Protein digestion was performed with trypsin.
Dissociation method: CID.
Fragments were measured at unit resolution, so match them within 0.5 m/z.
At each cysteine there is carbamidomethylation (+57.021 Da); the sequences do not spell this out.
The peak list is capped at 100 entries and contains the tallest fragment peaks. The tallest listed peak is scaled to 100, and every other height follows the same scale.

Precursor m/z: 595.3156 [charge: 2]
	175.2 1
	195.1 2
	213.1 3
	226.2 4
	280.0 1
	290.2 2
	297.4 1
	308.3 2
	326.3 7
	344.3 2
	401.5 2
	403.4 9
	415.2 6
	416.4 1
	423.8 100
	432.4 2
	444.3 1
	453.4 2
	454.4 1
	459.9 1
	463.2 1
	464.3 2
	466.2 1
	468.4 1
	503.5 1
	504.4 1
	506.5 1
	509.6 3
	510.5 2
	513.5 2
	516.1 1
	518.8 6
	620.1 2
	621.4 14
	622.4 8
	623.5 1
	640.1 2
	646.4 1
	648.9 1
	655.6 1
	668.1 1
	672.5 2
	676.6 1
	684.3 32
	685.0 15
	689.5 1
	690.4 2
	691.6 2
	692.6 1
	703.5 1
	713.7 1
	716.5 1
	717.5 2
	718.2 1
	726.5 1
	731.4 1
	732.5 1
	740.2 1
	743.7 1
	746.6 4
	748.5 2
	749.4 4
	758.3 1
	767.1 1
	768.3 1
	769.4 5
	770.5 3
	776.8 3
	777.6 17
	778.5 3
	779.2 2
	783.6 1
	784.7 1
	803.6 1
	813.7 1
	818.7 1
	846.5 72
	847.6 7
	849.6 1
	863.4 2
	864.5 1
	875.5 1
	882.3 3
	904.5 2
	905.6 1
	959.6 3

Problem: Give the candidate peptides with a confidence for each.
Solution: {"ETIPQAFIDR": "99%"}

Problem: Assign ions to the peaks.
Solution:
- y2, 290.2
- y3, 403.4
- y5, 621.4
- y6, 749.4
- y7, 846.5
- y7++, 423.8
- y8, 959.6
- b2-H2O, 213.1
- b3-H2O, 326.3
- b7-H2O, 769.4
- y7 isotope, 847.6